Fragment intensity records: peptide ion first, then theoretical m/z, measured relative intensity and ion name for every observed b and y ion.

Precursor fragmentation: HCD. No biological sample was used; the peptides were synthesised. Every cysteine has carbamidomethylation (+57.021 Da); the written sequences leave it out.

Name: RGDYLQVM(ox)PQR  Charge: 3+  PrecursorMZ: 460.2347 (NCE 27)
979.467 ... 16 "b8"
887.477 ... 5 "y7"
832.431 ... 144 "b7"
774.393 ... 110 "y6"
733.363 ... 559 "b6"
646.334 ... 420 "y5"
605.304 ... 601 "b5"
547.266 ... 470 "y4"
492.220 ... 839 "b4"
490.237 ... 7 "b8++"
416.719 ... 47 "b7++"
400.230 ... 999 "y3"
387.700 ... 14 "y6++"
367.185 ... 116 "b6++"
329.157 ... 169 "b3"
323.671 ... 55 "y5++"
303.156 ... 87 "b5++"
274.136 ... 46 "y4++"
200.619 ... 72 "y3++"
175.119 ... 92 "y1"

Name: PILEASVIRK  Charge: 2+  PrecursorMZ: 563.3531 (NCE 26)
1028.646 ... 71 "y9"
979.594 ... 12 "b9"
915.562 ... 999 "y8"
802.478 ... 400 "y7"
673.436 ... 317 "y6"
611.340 ... 16 "b6"
602.398 ... 189 "y5"
524.308 ... 69 "b5"
514.827 ... 114 "y9++"
490.300 ... 116 "b9++"
458.285 ... 267 "y8++"
453.271 ... 163 "b4"
416.298 ... 44 "y3"
324.228 ... 205 "b3"
303.214 ... 42 "y2"
211.144 ... 549 "b2"
147.113 ... 51 "y1"

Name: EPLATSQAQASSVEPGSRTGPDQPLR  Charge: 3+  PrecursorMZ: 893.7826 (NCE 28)
1227.123 ... 117 "y24++"
1170.581 ... 434 "y23++"
1135.062 ... 828 "y22++"
1084.538 ... 999 "y21++"
1084.527 ... 999 "b11"
1041.022 ... 433 "y20++"
977.977 ... 568 "b20++"
976.993 ... 913 "y19++"
941.474 ... 581 "y18++"
877.445 ... 702 "y17++"
841.926 ... 450 "y16++"
798.410 ... 231 "y15++"
798.399 ... 231 "b8"
754.894 ... 76 "y14++"
705.360 ... 151 "y13++"
640.839 ... 606 "y12++"
513.314 ... 500 "y4"
411.224 ... 135 "b4"
227.103 ... 77 "b2"
175.119 ... 35 "y1"

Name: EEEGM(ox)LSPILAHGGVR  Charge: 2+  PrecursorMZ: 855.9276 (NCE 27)
1266.699 ... 98 "y12"
1119.663 ... 292 "y11"
1006.579 ... 652 "y10"
919.547 ... 999 "y9"
726.885 ... 169 "y14++"
709.410 ... 193 "y7"
596.326 ... 192 "y6"
592.192 ... 111 "b5"
525.289 ... 336 "y5"
388.230 ... 228 "y4"
175.119 ... 86 "y1"

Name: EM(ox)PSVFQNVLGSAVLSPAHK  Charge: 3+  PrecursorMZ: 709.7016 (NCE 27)
1292.732 ... 28 "y13"
1178.689 ... 18 "y12"
1079.621 ... 214 "y11"
1048.477 ... 68 "b9"
966.537 ... 324 "y10"
949.408 ... 79 "b8"
926.010 ... 999 "y18++"
909.515 ... 95 "y9"
835.365 ... 53 "b7"
833.967 ... 52 "y16++"
822.483 ... 81 "y8"
784.433 ... 256 "y15++"
751.446 ... 163 "y7"
710.899 ... 52 "y14++"
707.307 ... 33 "b6"
652.378 ... 226 "y6"
646.870 ... 17 "y13++"
560.238 ... 38 "b5"
540.314 ... 83 "y11++"
539.294 ... 184 "y5"
483.772 ... 31 "y10++"
455.261 ... 29 "y9++"
452.262 ... 140 "y4"
376.227 ... 19 "y7++"
284.172 ... 33 "y2"
277.085 ... 264 "b2"
147.113 ... 39 "y1"

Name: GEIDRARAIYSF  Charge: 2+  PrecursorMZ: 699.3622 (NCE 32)
983.542 ... 14 "y8"
827.441 ... 143 "y7"
798.422 ... 26 "b7"
756.404 ... 88 "y6"
670.852 ... 21 "y11++"
642.321 ... 22 "b6"
616.823 ... 230 "b11++"
606.330 ... 640 "y10++"
600.303 ... 12 "y5"
573.307 ... 178 "b10++"
571.283 ... 76 "b5"
549.788 ... 42 "y9++"
492.275 ... 999 "y8++"
491.775 ... 140 "b9++"
435.233 ... 77 "b8++"
416.182 ... 86 "y3"
415.182 ... 11 "b4"
414.224 ... 12 "y7++"
399.714 ... 191 "b7++"
300.155 ... 23 "b3"
253.118 ... 394 "y2"
187.071 ... 119 "b2"
166.086 ... 209 "y1"

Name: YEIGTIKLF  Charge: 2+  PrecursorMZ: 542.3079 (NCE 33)
920.545 ... 60 "y8"
918.529 ... 35 "b8"
805.445 ... 11 "b7"
791.503 ... 280 "y7"
678.419 ... 268 "y6"
677.350 ... 19 "b6"
621.397 ... 44 "y5"
564.266 ... 17 "b5"
520.349 ... 73 "y4"
463.219 ... 11 "b4"
407.265 ... 287 "y3"
406.197 ... 32 "b3"
396.255 ... 10 "y7++"
293.113 ... 999 "b2"
279.170 ... 67 "y2"
166.086 ... 157 "y1"

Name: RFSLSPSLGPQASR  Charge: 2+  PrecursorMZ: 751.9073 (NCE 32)
1346.706 ... 914 "y13"
1328.696 ... 359 "b13"
1241.664 ... 165 "b12"
1199.638 ... 612 "y12"
1170.627 ... 257 "b11"
1112.606 ... 186 "y11"
999.522 ... 613 "y10"
945.515 ... 999 "b9"
912.490 ... 944 "y9"
888.494 ... 504 "b8"
815.437 ... 155 "y8"
775.410 ... 266 "b7"
728.405 ... 390 "y7"
621.336 ... 136 "b12++"
615.321 ... 226 "y6"
591.325 ... 475 "b5"
558.299 ... 118 "y5"
504.293 ... 200 "b4"
473.261 ... 96 "b9++"
333.188 ... 355 "y3"
304.177 ... 94 "b2"
262.151 ... 102 "y2"
175.119 ... 830 "y1"

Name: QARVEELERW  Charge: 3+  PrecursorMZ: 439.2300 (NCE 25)
861.410 ... 37 "y6"
732.367 ... 307 "y5"
713.358 ... 135 "b6"
603.325 ... 679 "y4"
594.312 ... 451 "y9++"
584.315 ... 57 "b5"
558.793 ... 124 "y8++"
556.296 ... 52 "b9++"
490.241 ... 999 "y3"
455.272 ... 16 "b4"
366.687 ... 8 "y5++"
361.198 ... 241 "y2"
357.182 ... 36 "b6++"
356.204 ... 15 "b3"
302.166 ... 145 "y4++"
292.661 ... 28 "b5++"
245.624 ... 13 "y3++"
228.140 ... 10 "b4++"
205.097 ... 50 "y1"
200.103 ... 9 "b2"

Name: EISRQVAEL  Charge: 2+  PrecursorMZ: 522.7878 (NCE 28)
915.526 ... 15 "y8"
913.474 ... 735 "b8"
802.442 ... 586 "y7"
784.431 ... 999 "b7"
715.410 ... 38 "y6"
713.394 ... 457 "b6"
614.326 ... 121 "b5"
486.267 ... 46 "b4"
458.267 ... 9 "y8++"
457.241 ... 53 "b8++"
431.250 ... 10 "y4"
392.719 ... 85 "b7++"
357.201 ... 76 "b6++"
332.182 ... 83 "y3"
307.666 ... 25 "b5++"
261.145 ... 139 "y2"
243.134 ... 989 "b2"
132.102 ... 488 "y1"

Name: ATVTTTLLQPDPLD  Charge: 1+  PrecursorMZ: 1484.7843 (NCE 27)
1112.583 ... 34 "y10"
1026.583 ... 35 "b10"
1011.536 ... 36 "y9"
929.530 ... 241 "b9"
910.488 ... 84 "y8"
801.472 ... 325 "b8"
797.404 ... 107 "y7"
688.388 ... 377 "b7"
684.320 ... 453 "y6"
575.304 ... 133 "b6"
556.261 ... 999 "y5"
474.256 ... 53 "b5"
459.209 ... 73 "y4"
373.208 ... 75 "b4"
344.182 ... 450 "y3"